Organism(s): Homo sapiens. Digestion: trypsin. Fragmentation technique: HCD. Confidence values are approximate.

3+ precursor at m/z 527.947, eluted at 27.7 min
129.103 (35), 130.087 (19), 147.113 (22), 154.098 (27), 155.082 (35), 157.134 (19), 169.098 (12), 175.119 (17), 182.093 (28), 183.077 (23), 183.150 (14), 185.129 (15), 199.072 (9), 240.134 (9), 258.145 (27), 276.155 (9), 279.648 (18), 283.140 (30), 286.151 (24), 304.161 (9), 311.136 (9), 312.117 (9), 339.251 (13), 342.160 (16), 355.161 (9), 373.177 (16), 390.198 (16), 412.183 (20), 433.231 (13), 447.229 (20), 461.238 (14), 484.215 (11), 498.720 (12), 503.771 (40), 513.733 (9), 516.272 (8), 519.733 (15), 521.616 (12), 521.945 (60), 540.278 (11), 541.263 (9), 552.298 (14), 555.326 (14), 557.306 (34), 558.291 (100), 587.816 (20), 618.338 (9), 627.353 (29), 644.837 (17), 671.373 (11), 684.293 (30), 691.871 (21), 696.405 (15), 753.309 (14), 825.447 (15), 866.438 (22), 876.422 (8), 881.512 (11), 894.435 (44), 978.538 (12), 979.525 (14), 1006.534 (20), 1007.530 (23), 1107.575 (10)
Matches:
1. QAESERPILPANQ[+0.9840]K (98%)
Mods: deamidation on Q13
Chemical formula: C67H112N20O24
Share of listed intensity explained: 66%
Species: Homo sapiens
Observed mass: 1580.819 Da
Order not fixed by the main ion series: Q1-A2, S4-R6, P7-I8
Peak annotations:
129.103 35 y(1)-18
130.087 19 y(1)-17
147.113 22 y(1)
154.098 27 unknown
155.082 35 unknown
157.134 19 unknown
169.098 12 int. PA
175.119 17 unknown
182.093 28 b(2)-18
183.077 23 b(2)-17
183.150 14 unknown
185.129 15 unknown
199.072 9 unknown
240.134 9 unknown
258.145 27 y(2)-18
276.155 9 y(2)
279.648 18 y(5)^2+
283.140 30 int. PAN
286.151 24 int. ER
304.161 9 unknown
311.136 9 b(3)-18
312.117 9 b(3)-17
339.251 13 unknown
342.160 16 b(6)-18^2+
355.161 9 unknown
373.177 16 y(3)-17
390.198 16 y(3)
412.183 20 int. PANQ[+0.9840]
433.231 13 unknown
447.229 20 b(8)-18^2+
461.238 14 y(4)
484.215 11 unknown
498.720 12 unknown
503.771 40 b(9)-18^2+
513.733 9 unknown
516.272 8 unknown
519.733 15 unknown
521.616 12 unknown
521.945 60 prec-18^3+
540.278 11 unknown
541.263 9 y(5)-17
552.298 14 b(10)-18^2+
555.326 14 unknown
557.306 34 unknown
558.291 100 y(5)
587.816 20 b(11)-18^2+
618.338 9 y(11)-18^2+
627.353 29 y(11)^2+
644.837 17 b(12)-18^2+
671.373 11 y(6)
684.293 30 b(6)-17
691.871 21 y(12)^2+
696.405 15 unknown
753.309 14 unknown
825.447 15 unknown
866.438 22 unknown
876.422 8 unknown
881.512 11 y(8)
894.435 44 b(8)-17
978.538 12 unknown
979.525 14 unknown
1006.534 20 b(9)-18
1007.530 23 b(9)-17
1107.575 10 unknown